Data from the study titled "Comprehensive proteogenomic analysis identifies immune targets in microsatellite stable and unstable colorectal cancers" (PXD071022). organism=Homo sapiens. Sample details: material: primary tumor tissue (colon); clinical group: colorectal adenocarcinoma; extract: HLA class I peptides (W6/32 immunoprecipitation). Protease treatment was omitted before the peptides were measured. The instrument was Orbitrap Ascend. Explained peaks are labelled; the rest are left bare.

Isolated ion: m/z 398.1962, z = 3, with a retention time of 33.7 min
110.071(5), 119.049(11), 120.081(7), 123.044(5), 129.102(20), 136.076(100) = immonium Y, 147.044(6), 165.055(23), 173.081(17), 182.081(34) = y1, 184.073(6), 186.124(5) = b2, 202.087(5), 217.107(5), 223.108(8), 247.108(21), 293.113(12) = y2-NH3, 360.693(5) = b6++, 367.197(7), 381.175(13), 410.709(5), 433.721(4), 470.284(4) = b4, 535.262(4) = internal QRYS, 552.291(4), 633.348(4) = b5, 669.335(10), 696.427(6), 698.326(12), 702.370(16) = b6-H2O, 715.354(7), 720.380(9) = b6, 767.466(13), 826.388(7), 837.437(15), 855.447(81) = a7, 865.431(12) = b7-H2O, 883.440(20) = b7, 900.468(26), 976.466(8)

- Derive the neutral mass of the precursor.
  Neutral mass = 3 × (m/z − 1.00728) = 1191.567 Da.

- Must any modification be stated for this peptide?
  Negative.

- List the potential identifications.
  GKQRYSYQY
Match probability: 99%
Alternative assignments: -

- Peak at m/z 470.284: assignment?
  The ion at m/z 470.284 is b4, corresponding to the first 4 residues (GKQR), charge 1+.